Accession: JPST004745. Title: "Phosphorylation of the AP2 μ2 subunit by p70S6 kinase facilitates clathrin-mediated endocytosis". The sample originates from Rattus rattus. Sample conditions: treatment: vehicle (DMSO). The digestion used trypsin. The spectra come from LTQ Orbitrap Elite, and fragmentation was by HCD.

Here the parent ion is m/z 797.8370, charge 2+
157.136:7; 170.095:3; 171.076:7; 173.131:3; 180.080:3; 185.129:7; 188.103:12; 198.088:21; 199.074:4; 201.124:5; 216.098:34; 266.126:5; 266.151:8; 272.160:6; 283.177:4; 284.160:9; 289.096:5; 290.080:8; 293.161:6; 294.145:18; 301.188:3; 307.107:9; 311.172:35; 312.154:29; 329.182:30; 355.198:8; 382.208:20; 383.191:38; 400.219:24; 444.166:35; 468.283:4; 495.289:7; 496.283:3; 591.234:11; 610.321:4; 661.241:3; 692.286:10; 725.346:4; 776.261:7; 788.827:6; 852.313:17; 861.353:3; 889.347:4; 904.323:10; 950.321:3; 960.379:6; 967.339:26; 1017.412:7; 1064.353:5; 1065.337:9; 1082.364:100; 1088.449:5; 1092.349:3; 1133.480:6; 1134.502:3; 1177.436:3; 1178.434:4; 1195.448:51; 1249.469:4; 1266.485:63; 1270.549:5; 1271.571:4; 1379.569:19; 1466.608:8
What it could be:
  QSIAIDDC(+57.02)TFHQC(+57.02) (confidence 99%)
Modified residues: carbamidomethylation on C8 and carbamidomethylation on C13
Molecular formula: C65H99N19O24S2
Share of listed intensity explained: 82%
Source protein: AP-2 complex subunit mu (Ap2m1, P84092)
Termini: one end was not made by the enzyme
Order not fixed by the main ion series: Q12-C13
Ions assigned: y2 = 307.107 | y3 = 444.166 | y4 = 591.234 | y5 = 692.286 | y6 = 852.313 | y7 = 967.339 | y8 = 1082.364 | y9 = 1195.448 | y10 = 1266.485 | y11 = 1379.569 | y12 = 1466.608 | b2 = 216.098 | b3 = 329.182 | b4 = 400.219 | y2-H2O = 289.096 | y2-NH3 = 290.080 | y7-NH3 = 950.321 | y8-H2O = 1064.353 | y8-NH3 = 1065.337 | y9-H2O = 1177.436 | y10-NH3 = 1249.469 | b2-H2O = 198.088 | b2-NH3 = 199.074 | b3-H2O = 311.172 | b3-NH3 = 312.154 | b4-H2O = 382.208 | b4-NH3 = 383.191 | b5-H2O = 495.289 | b6-H2O = 610.321 | b7-H2O = 725.346 | b11-H2O = 1270.549 | a2 = 188.103 | a3 = 301.188 | p-H2O++ = 788.827 | internal IA = 185.129 | internal SI = 201.124 | internal HQ = 266.126 | internal SIA = 272.160